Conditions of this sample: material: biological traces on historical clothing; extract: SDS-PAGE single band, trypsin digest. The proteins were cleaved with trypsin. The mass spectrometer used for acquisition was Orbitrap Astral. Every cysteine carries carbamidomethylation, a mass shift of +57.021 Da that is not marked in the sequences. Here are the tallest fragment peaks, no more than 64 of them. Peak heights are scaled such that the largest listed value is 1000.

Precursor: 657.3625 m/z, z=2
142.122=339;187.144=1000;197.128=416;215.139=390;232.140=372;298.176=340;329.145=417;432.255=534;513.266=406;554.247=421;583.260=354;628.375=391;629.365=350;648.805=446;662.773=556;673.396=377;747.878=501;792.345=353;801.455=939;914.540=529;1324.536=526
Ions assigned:
* 329.145 = b(3)
* 432.255 = y(4)
* 513.266 = b(5)
* 673.396 = y(7)
* 801.455 = y(8)
* 914.540 = y(9)
Proposed peptide: AEQALQAGLGISR
Confidence in the match: 0.90
Close rivals: none in contention
Modifications: none
Bonds covered: 5 of 12
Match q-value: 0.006
Precursor neutral mass: 1312.710 Da
Order taken from the database: A1-Q3, A7-L9, G10-R13